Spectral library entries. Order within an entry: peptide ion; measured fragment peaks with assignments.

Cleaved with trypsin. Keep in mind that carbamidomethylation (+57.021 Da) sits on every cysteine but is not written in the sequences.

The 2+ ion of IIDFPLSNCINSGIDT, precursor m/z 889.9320
215.132 14
298.171 11
332.150 14
342.200 49 b3
343.195 33
348.167 15
365.188 14
372.187 13 internal-INSG
406.195 13
412.215 12 internal-PLSN
432.252 11
447.197 11
462.277 12
475.279 11
484.229 11
489.265 23 b4
493.210 10
508.242 11
535.313 10
544.251 12
558.319 11
568.308 13 b5-18
571.218 11
573.299 10
573.326 10
574.207 10
587.303 15
606.270 68 y6
644.319 14
651.789 17
653.287 12
655.298 13
684.831 12
688.387 13
698.831 12
699.403 49 b6
701.409 14
707.335 25
714.341 13
716.266 12
716.355 12
719.351 16 y7
721.353 12
733.306 18
759.317 32
760.388 12
769.412 15
784.348 11
786.446 17 b7
818.374 14
824.397 14
834.334 13
854.055 14
854.338 13
880.453 10
891.972 25
892.412 19
900.472 17 b8
911.506 14
944.393 10
945.382 17
1431.713 12 b13
1760.840 41
1777.812 100
Confidence in the match: 0.99

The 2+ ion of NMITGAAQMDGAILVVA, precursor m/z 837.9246
215.134 5
218.093 3 a2
246.086 5 b2
288.191 9 y3
289.150 3
329.174 4
332.177 4
357.132 4
359.171 18 b3
402.270 3
403.285 3
410.161 4
429.209 4
443.189 5 b4-17
448.223 3
460.216 16 b4
508.768 4
517.237 3 b5
526.256 3
571.241 7 b6-17
573.239 5
574.233 4
581.802 4
588.279 8 b6
642.287 3 b7-17
659.312 21 b7
661.328 8
676.275 4
677.361 4
687.308 5
694.606 3
699.837 4
715.363 3
768.399 3
772.391 4
787.377 12 b8
793.399 6
793.905 7
800.390 4
800.443 4
815.372 6
830.422 5
849.669 3
868.434 3
900.443 3
901.468 3
917.421 3
918.412 3 b9
927.498 3
998.540 5 y10-18
1027.517 11
1033.445 3 b10
1090.454 13 b11
1128.587 5
1129.586 7
1133.500 12 a12
1156.932 3
1161.499 35 b12
1161.511 6
1274.576 100 b13
1370.664 6
1387.659 71 b14
1486.733 48 b15
1674.838 20 prec
Confidence in the match: 0.99

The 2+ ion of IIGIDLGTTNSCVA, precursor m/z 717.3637
199.175 9
227.172 14 b2
232.108 9
284.193 11 b3
349.143 20
354.194 13
369.281 30 a4
397.275 24 b4
398.273 17
399.219 24 internal-IGID
413.175 9
427.176 10
455.294 8
461.176 9 internal-NSCV
466.299 15
471.214 15
477.169 9
478.224 11
482.266 13
484.307 19 a5
512.301 100 b5
534.284 21
539.275 9
541.230 11
543.759 9
560.788 14
562.220 9
568.796 51
586.190 10
597.390 8 a6
611.269 12
625.295 11
625.386 53 b6
627.332 9
640.319 13
652.275 10
652.364 20
670.374 16
676.409 13
682.416 9 b7
684.263 12
699.272 9
708.355 17 prec-18^2
735.334 13
740.315 10
765.448 26 b8-18
777.467 13
778.458 13
783.465 26 b8
809.346 34 y8
841.403 14
849.478 16
859.411 26
867.500 14
884.504 21 b9
998.552 20 b10
1068.565 39 b11-17
1085.568 60
1085.593 14 b11
1102.597 36
1154.617 9
1155.604 14
1182.595 15
1229.602 13
Confidence in the match: 0.99

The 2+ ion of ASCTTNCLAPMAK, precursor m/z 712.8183
210.094 1
273.097 1
301.090 1 b3-18
329.139 2
345.174 1
349.183 1 y3
361.149 2
376.165 1
409.148 1
412.174 1
430.192 1
431.191 1
434.233 1
446.237 11 y4
460.200 1
471.280 1
471.296 2
472.287 4
479.247 2
490.194 2
490.209 1
499.263 2
503.191 2 b5-18
517.273 5 y5
543.276 3
548.211 1
561.223 1
579.270 2
593.798 2
624.782 1 y11-18^2
628.055 1
630.354 4 y6
633.777 4 y11^2
637.317 2
644.331 9
644.354 2
652.269 2
656.307 2
659.323 29
668.287 1 y12-18^2
674.314 2
677.300 1 y12^2
678.317 1
685.319 1
694.803 3
703.806 2 prec-18^2
757.418 3
790.395 1 y7
804.329 2
828.456 1
891.339 1 b8-17
904.428 5 y8
908.360 1 b8
951.388 2
957.498 1
961.395 1 b9-18
962.492 1
1005.486 2 y9
1106.533 3 y10
1299.629 4
1376.592 4
1404.669 6
1421.603 6
1421.683 100
Confidence in the match: 0.99

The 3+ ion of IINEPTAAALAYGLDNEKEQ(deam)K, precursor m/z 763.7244
215.100 4
341.215 11 b3
358.188 4
367.156 4
384.185 5
384.223 5
405.197 4 y3
412.212 12
425.163 5
442.263 7 a4
454.230 4 internal-INEP
470.256 21 b4
483.730 5
489.263 5
496.215 6
497.317 5
497.773 5
510.238 4
525.299 7 internal-PTAAAL
533.296 9 y4
546.248 4
548.234 4
584.259 13
596.329 7
596.348 5
597.340 8
641.791 4
676.327 6
698.450 4
705.362 4
714.341 4
726.694 4
730.021 4
733.363 6
740.372 4 y13^2
751.357 4
756.337 4
758.048 7 prec-17^3
768.386 6
775.889 5 y14^2
776.407 6
803.388 6
810.435 4 b8
811.410 5 y15^2
837.393 6
844.410 4
861.930 18 y16^2
876.393 4
891.406 11 y7
909.961 4
909.984 4
940.428 4
979.972 4
980.447 5
1037.494 5
1061.505 26 y9
1285.687 7 b13
1525.845 91
1528.825 38
1537.543 5
1818.901 21
1819.898 100 y17
1948.944 16 y18
2062.993 67 y19
Confidence in the match: 0.95